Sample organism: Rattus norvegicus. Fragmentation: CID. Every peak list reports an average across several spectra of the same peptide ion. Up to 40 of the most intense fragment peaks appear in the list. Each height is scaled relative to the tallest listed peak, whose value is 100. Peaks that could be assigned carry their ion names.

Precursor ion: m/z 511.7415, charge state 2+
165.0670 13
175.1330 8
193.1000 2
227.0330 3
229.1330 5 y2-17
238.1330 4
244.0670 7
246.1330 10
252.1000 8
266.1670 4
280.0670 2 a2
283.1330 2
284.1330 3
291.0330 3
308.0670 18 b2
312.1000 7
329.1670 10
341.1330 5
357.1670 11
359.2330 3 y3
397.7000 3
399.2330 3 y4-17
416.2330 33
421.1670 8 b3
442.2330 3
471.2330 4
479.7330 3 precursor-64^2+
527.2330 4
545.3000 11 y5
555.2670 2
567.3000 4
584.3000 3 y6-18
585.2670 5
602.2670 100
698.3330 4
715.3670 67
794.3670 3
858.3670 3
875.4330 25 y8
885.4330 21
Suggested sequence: M[Oxidation]C[Carbamidomethyl]LGEGIAR (firm, 99%)
Mods: oxidation on M1 and carbamidomethylation on C2 | Molecular formula: C40H71N13O14S2 | Calculated monoisotopic mass: 1021.4685 Da | Explained intensity: 19% | Backbone bonds with an ion: 5 of 8 | Organism: Rattus norvegicus | Order not shown by the fragments: E5-G6, I7-R9